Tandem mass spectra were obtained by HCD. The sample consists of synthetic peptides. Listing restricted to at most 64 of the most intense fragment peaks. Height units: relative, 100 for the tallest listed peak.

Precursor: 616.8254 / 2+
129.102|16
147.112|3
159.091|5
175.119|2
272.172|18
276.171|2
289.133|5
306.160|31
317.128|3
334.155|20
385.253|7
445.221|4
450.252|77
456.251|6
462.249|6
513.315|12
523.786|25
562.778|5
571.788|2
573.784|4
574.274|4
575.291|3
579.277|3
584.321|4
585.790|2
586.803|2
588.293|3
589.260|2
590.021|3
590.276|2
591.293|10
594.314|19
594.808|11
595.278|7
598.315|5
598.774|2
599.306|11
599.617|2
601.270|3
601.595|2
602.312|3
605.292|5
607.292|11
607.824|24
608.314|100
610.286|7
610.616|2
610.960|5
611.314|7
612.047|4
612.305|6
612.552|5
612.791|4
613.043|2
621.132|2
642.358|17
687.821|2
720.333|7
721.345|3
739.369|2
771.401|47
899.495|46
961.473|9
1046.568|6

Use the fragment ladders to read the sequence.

For precursor m/z 616.8254 and charge 2+: neutral mass 1231.636 Da.

y ions, from the C-terminus, starting at water plus a proton (19.018):
y1 175.119: +156.101 = R
y2 272.172: +97.053 = P
y3 385.253: +113.081 = L/I
y4 513.315: +128.062 = Q
y5 642.358: +129.043 = E
y6 771.401: +129.043 = E
y7 899.495: +128.094 = K
y8 1046.568: +147.073 = F
Last y ion to whole peptide (MH+): 186.08 = W

The b ladder begins at 1.007 (a proton) and is read from the N-terminus:
b2 334.155: +333.148 = a gap that could be F + W
b3 462.249: +128.094 = K
b4 591.293: +129.044 = E
b5 720.333: +129.040 = E
b7 961.473: +241.140 = a gap that could be L/I + Q
Gap from the last b ion to MH+ - H2O: 253.16 = a gap that could be P + R

Result: WFKEEQLPR, 1231.635 Da (calculated). The ladders do not distinguish L from I.

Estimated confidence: high
Fragment assignments: 175.119 = y1, 272.172 = y2, 385.253 = y3, 513.315 = y4, 642.358 = y5, 771.401 = y6, 899.495 = y7, 450.252 = y7^2+, 1046.568 = y8, 523.786 = y8^2+, 334.155 = b2, 462.249 = b3, 591.293 = b4, 720.333 = b5, 961.473 = b7, 445.221 = b3-17, 306.160 = a2, 607.824 = p-18^2+, 608.314 = p-17^2+, 276.171 = FK internal, 159.091 = W immonium